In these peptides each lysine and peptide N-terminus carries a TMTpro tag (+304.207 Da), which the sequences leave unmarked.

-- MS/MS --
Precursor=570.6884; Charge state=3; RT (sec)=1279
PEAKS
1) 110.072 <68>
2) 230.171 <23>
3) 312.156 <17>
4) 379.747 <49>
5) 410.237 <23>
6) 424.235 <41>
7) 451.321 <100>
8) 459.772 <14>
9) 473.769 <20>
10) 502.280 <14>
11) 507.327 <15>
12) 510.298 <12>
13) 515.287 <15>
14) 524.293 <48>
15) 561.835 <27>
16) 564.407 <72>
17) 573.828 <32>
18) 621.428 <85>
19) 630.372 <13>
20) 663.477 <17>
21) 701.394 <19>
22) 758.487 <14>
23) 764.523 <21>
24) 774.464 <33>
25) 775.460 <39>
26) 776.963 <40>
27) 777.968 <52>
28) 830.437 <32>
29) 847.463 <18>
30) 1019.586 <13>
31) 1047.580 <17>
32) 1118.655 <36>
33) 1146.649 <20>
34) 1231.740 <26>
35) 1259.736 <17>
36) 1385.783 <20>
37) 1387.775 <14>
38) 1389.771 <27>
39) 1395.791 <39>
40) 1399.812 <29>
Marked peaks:
m/z 451.321: y1 +K
m/z 564.407: y2 +L
m/z 663.477: y3 +V
m/z 764.523: y4 +T
m/z 847.463: b4
m/z 424.235: b4(2+)
m/z 473.769: b5(2+) +V
m/z 1047.580: b6 +T
m/z 524.293: b6(2+)
m/z 1146.649: b7 +V
m/z 573.828: b7(2+)
m/z 1259.736: b8 +L
m/z 630.372: b8(2+)
m/z 701.394: b3-NH3
m/z 830.437: b4-NH3
m/z 515.287: b6-H2O(2+)
m/z 1019.586: a6
m/z 1118.655: a7
m/z 1231.740: a8
Candidate: REQEVTVLK [high, 99%]
PTMs: only the fixed ones
Theoretical neutral mass: 1709.0333 Da
Matched intensity: 47%
Backbone bonds with an ion: 5 of 8
Protein match: Myosin-11 (Myh11, O08638)
Position in protein: 1172-1180
Taxon: Mus musculus
Measured neutral mass: 1709.043 Da

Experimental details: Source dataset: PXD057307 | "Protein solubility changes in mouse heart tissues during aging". Species sampled: Mus musculus. Proteins were digested with trypsin. Peptides were fragmented with HCD and the spectra were recorded on Q Exactive HF.